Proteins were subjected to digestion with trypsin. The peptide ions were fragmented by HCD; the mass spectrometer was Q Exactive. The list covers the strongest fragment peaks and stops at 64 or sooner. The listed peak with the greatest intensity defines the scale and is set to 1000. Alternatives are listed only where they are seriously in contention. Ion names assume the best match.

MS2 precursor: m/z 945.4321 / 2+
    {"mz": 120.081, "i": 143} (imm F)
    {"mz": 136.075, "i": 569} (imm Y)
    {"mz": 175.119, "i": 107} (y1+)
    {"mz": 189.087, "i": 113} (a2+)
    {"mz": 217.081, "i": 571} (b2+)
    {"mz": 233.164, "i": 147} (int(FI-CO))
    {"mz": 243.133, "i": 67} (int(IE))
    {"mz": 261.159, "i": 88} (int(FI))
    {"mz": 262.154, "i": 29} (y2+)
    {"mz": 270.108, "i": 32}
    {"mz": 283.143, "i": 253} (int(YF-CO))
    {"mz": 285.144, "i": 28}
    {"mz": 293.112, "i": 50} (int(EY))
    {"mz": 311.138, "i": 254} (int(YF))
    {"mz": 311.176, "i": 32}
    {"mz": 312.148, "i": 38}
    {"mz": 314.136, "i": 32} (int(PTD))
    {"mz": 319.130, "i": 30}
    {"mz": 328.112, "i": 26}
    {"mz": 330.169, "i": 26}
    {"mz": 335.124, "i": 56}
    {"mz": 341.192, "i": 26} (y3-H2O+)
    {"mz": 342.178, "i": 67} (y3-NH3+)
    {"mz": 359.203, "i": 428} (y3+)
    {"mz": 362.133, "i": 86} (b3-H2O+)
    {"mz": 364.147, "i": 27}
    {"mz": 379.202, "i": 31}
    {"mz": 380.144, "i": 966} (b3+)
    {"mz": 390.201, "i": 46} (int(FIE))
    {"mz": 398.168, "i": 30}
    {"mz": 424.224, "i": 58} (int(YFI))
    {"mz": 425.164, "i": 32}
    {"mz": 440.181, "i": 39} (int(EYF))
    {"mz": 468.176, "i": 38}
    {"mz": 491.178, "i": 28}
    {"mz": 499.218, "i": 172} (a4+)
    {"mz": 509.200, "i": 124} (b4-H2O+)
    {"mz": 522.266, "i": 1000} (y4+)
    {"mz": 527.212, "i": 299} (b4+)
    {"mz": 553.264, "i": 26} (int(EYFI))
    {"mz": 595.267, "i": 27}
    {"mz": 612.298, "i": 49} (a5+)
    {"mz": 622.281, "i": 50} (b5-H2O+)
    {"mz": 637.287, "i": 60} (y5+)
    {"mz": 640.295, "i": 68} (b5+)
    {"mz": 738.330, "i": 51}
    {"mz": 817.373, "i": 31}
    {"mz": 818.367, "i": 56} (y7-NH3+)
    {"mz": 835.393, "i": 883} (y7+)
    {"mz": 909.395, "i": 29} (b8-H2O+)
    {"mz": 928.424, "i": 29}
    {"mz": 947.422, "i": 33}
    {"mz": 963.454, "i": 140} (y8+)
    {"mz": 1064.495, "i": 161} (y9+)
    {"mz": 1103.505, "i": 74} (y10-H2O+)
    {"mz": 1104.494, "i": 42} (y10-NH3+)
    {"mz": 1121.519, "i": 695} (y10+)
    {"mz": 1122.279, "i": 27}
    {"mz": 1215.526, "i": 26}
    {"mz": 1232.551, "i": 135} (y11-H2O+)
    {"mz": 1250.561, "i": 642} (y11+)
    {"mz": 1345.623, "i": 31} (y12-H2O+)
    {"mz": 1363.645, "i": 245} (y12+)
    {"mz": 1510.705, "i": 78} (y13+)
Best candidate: SEYFIEGTQPTDYPSR
Confidence in the match: 99%
Mods: none
Chemical formula: C84H120N20O30
Calculated mass: 1888.8479 Da
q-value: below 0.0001
Order taken from the database: S1-E2, P10-T11